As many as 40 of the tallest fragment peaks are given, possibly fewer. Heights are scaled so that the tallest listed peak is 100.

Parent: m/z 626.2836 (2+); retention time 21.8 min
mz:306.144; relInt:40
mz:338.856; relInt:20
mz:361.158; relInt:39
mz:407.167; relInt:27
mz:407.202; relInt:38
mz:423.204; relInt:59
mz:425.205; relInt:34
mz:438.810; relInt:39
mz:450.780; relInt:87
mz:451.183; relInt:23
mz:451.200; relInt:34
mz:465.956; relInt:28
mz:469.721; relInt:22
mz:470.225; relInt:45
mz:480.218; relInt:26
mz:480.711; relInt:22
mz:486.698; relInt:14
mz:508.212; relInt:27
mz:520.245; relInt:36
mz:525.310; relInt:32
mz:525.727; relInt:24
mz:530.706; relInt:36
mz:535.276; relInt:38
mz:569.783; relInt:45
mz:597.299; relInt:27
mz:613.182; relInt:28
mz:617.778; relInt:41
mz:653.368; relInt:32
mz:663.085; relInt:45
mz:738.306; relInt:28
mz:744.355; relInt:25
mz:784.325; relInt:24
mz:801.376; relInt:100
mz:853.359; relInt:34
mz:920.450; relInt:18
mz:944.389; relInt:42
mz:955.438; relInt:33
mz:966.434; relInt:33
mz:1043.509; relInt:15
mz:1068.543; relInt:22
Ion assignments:
| m/z | ion |
|---|---|
| 451.183 | internal-ESYA |
| 469.721 | y8++ |
| 480.218 | a5 |
| 508.212 | b5 |
| 520.245 | y9++ |
| 744.355 | y6 |
| 784.325 | b7 |
| 801.376 | y7 |
Peptide: (-17.03)-QTTHGFESYAK
P(correct): 99%
Modifications: cyclisation to pyroglutamate on the N-terminus | Formula: C56H78N14O19 | Matched intensity: 20% | Bond coverage: 5 of 10 | Protein: DnaJ-like protein djlA (CCNA_02218, A0A0H3C8I2) | Location: 83-93

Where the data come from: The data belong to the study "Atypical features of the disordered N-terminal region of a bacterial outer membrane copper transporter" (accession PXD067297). The sample is from Caulobacter vibrioides NA1000. Sample conditions: strain: NA1000; medium: PYE. The enzyme used for digestion was trypsin. MS/MS acquired on timsTOF Pro.